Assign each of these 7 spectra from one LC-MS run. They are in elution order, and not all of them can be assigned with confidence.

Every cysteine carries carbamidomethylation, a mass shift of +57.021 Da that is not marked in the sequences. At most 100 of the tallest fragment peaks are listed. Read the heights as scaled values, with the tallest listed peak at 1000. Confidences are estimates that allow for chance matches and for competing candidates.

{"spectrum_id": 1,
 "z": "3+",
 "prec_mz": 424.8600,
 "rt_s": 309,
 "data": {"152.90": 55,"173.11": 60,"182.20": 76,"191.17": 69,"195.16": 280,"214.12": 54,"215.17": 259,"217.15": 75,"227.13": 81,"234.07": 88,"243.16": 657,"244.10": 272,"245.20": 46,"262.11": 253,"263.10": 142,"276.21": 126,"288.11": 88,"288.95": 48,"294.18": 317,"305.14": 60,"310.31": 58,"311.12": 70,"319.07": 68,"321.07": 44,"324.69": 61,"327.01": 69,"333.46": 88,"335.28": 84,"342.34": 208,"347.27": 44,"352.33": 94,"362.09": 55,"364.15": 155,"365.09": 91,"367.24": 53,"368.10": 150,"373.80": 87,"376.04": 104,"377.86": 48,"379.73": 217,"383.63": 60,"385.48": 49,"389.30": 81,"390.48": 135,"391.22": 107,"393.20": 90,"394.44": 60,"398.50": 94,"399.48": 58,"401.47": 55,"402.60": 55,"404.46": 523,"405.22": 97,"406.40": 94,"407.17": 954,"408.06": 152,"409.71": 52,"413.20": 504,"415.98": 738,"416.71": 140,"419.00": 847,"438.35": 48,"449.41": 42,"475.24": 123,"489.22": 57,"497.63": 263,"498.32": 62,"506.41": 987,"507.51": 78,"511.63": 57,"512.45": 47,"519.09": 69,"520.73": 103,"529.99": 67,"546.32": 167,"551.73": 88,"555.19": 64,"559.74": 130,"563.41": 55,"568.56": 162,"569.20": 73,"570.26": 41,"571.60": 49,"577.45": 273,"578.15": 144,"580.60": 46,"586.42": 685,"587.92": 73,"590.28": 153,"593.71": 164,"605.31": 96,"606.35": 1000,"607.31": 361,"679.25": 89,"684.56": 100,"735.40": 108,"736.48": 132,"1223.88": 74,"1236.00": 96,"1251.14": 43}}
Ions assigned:
| m/z | ion |
|---|---|
| 321.07 | y3 |
| 546.32 | y5 |
| 342.34 | y6^2 |
| 449.41 | y8^2 |
| 506.41 | y9^2 |
| 586.42 | y10^2 |
| 262.11 | b2 |
| 376.04 | b3 |
| 475.24 | b4 |
| 590.28 | b5 |
| 364.15 | b6^2 |
| 520.73 | b9^2 |
| 217.15 | y2-NH3 |
| 234.07 | y2 or a2 |
| 577.45 | b10^2 or y10-H2O^2 |
| 419.00 | precursor-H2O^3 |
Candidates:
1. TCNVDHKPSNT	99%
Error: +1.4 ppm
Bond coverage: 8 of 10
Order not fixed by the main ion series: K7-P8, N10-T11

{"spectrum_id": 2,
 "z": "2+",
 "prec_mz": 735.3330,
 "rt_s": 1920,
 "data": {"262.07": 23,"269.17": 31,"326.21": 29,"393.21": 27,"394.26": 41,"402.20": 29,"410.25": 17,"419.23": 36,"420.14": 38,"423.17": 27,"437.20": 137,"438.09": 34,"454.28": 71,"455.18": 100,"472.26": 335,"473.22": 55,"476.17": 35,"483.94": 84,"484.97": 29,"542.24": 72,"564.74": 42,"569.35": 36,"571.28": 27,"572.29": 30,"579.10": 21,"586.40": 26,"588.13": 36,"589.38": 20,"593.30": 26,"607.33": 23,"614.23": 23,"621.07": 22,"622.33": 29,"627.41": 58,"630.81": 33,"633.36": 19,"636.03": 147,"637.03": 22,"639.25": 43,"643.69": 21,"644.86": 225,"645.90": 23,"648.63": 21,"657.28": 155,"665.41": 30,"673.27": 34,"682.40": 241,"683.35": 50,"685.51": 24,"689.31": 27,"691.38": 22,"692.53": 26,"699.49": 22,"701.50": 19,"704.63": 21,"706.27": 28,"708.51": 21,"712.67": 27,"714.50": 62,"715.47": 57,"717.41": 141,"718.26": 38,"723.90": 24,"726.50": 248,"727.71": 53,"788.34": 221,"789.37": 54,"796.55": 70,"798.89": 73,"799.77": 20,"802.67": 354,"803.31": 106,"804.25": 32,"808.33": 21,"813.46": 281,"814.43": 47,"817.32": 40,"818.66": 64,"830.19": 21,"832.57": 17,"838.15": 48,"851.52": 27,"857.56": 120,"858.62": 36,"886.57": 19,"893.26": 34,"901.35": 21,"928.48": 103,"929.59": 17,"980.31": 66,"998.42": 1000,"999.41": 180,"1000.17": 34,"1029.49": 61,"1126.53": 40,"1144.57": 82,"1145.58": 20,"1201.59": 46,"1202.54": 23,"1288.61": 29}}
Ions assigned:
| m/z | ion |
|---|---|
| 269.17 | y2 |
| 542.24 | y5 |
| 657.28 | y6 |
| 788.34 | y7 |
| 901.35 | y8 |
| 998.42 | y9 |
| 472.26 | b4 |
| 569.35 | b5 |
| 682.40 | b6 |
| 813.46 | b7 |
| 928.48 | b8 |
| 1029.49 | b9 |
| 1144.57 | b10 |
| 1201.59 | b11 |
| 1288.61 | b12 |
| 644.86 | b12^2 |
| 423.17 | y4-H2O |
| 639.25 | y6-H2O |
| 454.28 | b4-H2O |
| 455.18 | b4-NH3 |
| 665.41 | b6-NH3 |
| 726.50 | precursor-H2O^2 |
| 473.22 | b4 iso1 |
| 683.35 | b6 iso1 |
| 789.37 | y7 iso1 |
| 814.43 | b7 iso1 |
| 929.59 | b8 iso1 |
| 999.41 | y9 iso1 |
| 1145.58 | b10 iso1 |
| 1202.54 | b11 iso1 |
Candidates:
1. KNTQPIMN[Deamidated]TN[Deamidated]GSY	99%
Error: +0.7 ppm
Bond coverage: 9 of 12
Order not fixed by the main ion series: K1-Q4

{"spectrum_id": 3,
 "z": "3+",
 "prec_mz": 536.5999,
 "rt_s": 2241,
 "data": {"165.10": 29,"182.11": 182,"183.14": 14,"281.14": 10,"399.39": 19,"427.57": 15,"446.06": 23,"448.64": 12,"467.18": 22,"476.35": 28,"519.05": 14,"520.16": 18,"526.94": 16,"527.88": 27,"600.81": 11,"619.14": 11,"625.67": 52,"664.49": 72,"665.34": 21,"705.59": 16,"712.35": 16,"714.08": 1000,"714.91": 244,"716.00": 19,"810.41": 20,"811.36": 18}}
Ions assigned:
| m/z | ion |
|---|---|
| 182.11 | y1 |
| 664.49 | b12^2 |
| 714.08 | b13^2 |
| 476.35 | b13^3 |
Candidates:
1. SKLDPQGAVRDCVY	90%
Error: +0.3 ppm
Bond coverage: 2 of 13
Order not fixed by the main ion series: S1-C12

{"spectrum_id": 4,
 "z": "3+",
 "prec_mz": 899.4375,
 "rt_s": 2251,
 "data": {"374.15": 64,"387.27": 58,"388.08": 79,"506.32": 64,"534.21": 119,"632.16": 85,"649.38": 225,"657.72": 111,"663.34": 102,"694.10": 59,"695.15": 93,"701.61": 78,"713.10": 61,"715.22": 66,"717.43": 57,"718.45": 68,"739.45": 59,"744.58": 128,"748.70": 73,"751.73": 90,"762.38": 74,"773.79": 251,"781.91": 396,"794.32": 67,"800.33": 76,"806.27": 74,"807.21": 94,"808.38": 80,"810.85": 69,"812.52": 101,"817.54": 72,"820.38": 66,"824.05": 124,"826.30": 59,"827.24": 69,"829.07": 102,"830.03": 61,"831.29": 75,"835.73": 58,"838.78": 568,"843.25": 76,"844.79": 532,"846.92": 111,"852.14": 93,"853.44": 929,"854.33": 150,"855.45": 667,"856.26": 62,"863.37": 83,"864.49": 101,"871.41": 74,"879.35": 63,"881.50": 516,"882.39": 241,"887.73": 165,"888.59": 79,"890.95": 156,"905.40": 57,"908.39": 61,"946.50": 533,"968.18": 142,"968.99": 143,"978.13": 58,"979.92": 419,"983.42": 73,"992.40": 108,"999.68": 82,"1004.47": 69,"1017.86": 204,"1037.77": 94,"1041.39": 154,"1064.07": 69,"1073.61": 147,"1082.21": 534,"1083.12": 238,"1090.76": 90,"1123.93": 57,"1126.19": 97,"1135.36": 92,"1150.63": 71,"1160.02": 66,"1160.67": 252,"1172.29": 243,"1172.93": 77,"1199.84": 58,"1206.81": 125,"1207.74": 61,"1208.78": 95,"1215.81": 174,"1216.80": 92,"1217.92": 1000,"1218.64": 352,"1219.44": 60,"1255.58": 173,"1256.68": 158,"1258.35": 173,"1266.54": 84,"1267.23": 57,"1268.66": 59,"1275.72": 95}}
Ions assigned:
| m/z | ion |
|---|---|
| 1255.58 | y10 |
| 807.21 | y13^2 |
| 1017.86 | y17^2 |
| 1082.21 | y18^2 |
| 1217.92 | y21^2 |
| 1267.23 | y22^2 |
| 534.21 | b5 |
| 663.34 | b6 |
| 762.38 | b7 |
| 657.72 | b12^2 |
| 1041.39 | b18^2 |
| 1172.29 | b20^2 |
| 781.91 | b20^3 |
| 1215.81 | b21^2 |
| 844.79 | b22^3 |
| 881.50 | b8-H2O |
| 1206.81 | b21-H2O^2 |
| 968.18 | y16^2 or b17-H2O^2 |
| 882.39 | b8-H2O iso1 |
| 1256.68 | y10 iso1 |
Candidates:
1. YVDGVEVHNAKTKPREEQFN[Deamidated]STF	35%
2. YVDGVEVHNAKTKPREEQ[Deamidated]FNSTF	35%
3. YVDGVEVHN[Deamidated]AKTKPREEQFNSTF	25%
Positional isomers that this scan does not fully resolve.

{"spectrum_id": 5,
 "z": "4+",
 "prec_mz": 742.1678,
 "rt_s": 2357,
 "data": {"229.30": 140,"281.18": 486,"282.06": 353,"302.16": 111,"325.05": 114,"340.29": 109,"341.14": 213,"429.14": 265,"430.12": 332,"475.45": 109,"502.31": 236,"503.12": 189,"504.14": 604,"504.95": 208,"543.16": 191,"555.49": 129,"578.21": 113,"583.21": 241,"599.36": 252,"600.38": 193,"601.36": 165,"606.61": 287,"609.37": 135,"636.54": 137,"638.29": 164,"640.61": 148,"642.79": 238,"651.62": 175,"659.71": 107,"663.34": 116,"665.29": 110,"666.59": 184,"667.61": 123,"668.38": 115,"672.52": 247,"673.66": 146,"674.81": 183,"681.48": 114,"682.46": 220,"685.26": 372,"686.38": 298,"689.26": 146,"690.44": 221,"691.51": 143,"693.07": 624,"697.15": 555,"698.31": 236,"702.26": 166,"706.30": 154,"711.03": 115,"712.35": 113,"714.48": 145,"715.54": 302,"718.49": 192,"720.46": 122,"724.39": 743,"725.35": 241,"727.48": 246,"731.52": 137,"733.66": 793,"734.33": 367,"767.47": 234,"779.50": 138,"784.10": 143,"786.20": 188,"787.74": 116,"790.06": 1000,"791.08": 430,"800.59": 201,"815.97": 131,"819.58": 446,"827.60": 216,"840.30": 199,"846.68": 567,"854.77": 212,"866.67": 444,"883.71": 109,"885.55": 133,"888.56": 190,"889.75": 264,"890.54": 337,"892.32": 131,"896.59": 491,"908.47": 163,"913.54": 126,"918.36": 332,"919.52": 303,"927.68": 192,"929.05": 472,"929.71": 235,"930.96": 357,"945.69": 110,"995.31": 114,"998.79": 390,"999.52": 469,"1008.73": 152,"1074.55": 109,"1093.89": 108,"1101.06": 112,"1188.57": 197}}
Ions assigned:
| m/z | ion |
|---|---|
| 281.18 | y2 |
| 888.56 | y7 |
| 815.97 | y14^2 |
| 866.67 | y15^2 |
| 930.96 | y16^2 |
| 995.31 | y17^2 |
| 790.06 | y21^3 |
| 846.68 | y23^3 |
| 429.14 | b4 |
| 599.36 | b6 |
| 767.47 | b8 |
| 929.05 | b26^3 |
Candidates:
1. VSNKGLPAPIEKTISKTKGQPREPQVY	99%
Error: +0.8 ppm
Bond coverage: 10 of 26
Order not fixed by the main ion series: V1-K4, G5-L6, P7-A8, P9-I10, I14-Q20, P21-Q25

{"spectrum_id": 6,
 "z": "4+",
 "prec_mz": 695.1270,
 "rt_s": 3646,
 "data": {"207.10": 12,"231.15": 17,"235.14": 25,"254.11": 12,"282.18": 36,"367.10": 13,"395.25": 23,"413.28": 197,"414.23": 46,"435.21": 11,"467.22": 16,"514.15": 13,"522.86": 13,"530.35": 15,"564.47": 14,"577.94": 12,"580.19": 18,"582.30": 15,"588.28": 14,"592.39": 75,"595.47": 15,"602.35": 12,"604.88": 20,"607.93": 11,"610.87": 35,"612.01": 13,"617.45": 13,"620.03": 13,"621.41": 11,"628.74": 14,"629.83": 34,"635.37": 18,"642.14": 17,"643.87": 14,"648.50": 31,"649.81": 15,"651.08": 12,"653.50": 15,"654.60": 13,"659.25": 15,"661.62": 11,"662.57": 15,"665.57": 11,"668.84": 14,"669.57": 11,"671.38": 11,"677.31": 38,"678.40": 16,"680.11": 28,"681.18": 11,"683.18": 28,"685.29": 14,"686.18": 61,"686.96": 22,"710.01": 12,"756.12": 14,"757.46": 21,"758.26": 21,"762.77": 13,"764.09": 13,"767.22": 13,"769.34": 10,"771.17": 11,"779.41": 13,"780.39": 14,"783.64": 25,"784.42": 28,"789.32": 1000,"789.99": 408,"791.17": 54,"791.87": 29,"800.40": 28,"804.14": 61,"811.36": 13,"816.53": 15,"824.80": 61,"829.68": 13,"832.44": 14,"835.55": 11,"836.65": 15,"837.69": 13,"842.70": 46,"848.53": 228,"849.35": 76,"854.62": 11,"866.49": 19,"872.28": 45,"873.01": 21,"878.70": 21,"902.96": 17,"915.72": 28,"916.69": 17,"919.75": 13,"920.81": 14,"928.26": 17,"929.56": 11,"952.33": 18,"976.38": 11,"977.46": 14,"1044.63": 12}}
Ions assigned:
| m/z | ion |
|---|---|
| 789.32 | y8 |
| 677.31 | b5 |
| 872.28 | y9-H2O |
| 678.40 | b5 iso1 |
Candidates:
1. RYFPIIDDLKNQIIASTTSNANAVL	55%

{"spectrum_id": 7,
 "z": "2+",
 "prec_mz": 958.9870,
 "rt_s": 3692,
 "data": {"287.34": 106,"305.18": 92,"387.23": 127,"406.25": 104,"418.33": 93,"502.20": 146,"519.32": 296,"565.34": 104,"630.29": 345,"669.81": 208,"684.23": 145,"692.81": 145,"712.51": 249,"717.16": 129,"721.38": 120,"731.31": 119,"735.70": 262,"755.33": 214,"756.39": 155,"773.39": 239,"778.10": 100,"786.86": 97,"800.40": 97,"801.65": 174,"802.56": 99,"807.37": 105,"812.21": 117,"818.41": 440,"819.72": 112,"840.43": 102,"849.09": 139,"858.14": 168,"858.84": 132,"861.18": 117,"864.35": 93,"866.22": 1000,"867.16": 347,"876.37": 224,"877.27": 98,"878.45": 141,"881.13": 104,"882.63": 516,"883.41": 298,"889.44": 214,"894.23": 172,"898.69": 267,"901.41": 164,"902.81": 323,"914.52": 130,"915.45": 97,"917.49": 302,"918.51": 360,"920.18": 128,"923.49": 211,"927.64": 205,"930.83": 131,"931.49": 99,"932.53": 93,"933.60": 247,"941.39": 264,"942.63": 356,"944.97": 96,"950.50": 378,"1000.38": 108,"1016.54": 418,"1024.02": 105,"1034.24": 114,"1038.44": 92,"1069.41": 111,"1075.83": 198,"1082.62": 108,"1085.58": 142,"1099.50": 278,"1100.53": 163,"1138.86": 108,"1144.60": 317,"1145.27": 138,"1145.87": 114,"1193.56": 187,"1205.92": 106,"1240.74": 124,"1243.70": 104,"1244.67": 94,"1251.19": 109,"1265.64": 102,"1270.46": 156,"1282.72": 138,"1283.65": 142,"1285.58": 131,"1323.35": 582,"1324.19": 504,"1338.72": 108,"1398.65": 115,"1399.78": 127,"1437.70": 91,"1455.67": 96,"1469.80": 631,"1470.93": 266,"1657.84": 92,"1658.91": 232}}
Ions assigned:
| m/z | ion |
|---|---|
| 519.32 | y5 |
| 818.41 | y8 |
| 917.49 | y9 |
| 1016.54 | y10 |
| 1144.60 | y11 |
| 1243.70 | y12 |
| 1469.80 | y14 |
| 866.22 | y16^2 |
| 923.49 | y17^2 |
| 773.39 | b7 |
| 901.41 | b8 |
| 1000.38 | b9 |
| 1099.50 | b10 |
| 1398.65 | b13 |
| 1455.67 | b14 |
| 1657.84 | b16 |
| 502.20 | y5-NH3 |
| 630.29 | y6-H2O |
| 800.40 | y8-H2O |
| 755.33 | b7-H2O |
| 1437.70 | b14-H2O |
| 1100.53 | b10 iso1 |
| 1244.67 | y12 iso1 |
| 1470.93 | y14 iso1 |
Candidates:
1. ADTCPEVKVVGLEGSDKL	99%
Error: +1.7 ppm
Bond coverage: 11 of 17
Order not fixed by the main ion series: T3-C4, P5-E6, G11-E13, S15-D16, K17-L18

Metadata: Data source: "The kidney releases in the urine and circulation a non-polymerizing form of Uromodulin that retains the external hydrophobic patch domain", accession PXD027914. The analysed material came from Homo sapiens. Conditions of this sample: method: Orbitrap Fusion Lumos, chymotrypsin digest, CID. Protein digestion was performed with chymotrypsin. Fragmentation was done with CID. Fragments were measured at unit resolution, so match them within 0.5 m/z.